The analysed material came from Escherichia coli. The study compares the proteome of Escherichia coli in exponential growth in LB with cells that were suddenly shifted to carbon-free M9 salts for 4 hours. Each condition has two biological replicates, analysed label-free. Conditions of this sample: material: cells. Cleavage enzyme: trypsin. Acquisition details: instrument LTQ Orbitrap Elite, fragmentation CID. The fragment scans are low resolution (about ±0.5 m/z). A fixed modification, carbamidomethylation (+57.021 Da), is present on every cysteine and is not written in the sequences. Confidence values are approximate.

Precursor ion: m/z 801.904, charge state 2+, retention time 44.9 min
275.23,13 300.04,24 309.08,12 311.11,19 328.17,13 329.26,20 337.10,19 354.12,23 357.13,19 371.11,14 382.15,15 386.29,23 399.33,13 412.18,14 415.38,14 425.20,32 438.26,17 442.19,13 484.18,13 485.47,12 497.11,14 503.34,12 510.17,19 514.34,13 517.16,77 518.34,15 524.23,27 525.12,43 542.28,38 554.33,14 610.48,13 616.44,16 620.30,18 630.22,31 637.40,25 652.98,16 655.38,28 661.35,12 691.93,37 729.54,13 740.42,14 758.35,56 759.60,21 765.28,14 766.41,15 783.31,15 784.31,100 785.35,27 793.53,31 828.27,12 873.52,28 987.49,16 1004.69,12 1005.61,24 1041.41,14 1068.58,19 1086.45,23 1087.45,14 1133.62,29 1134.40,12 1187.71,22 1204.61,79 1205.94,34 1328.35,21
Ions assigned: 275.23 -> y2 +QK | 517.16 -> y4 +NQ | 630.22 -> y5 +I | 758.35 -> y6 +K | 873.52 -> y7 +D | 1133.62 -> y9 +EM | 1204.61 -> y10 +A | 766.41 -> y14++ | 300.04 -> b4 | 399.33 -> b5 +V | 1086.45 -> b11 | 1328.35 -> b13 +NQ | 740.42 -> y6-H2O | 987.49 -> y8-NH3 | 382.15 -> b5-NH3 | 828.27 -> b9-NH3 | 1068.58 -> b11-H2O | 371.11 -> a5 | 442.19 -> a6 | 518.34 -> y4 iso1 | 1087.45 -> b11 iso1
Assignment: ANGGVAEMDKINQQK 99%
Mods: none | Calculated monoisotopic mass: 1601.7832 Da | Share of listed intensity explained: 37% | Bond coverage: 9 of 14 | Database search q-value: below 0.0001 | Stretches of unproven order: N2-G4, E7-M8, N12-Q13, Q14-K15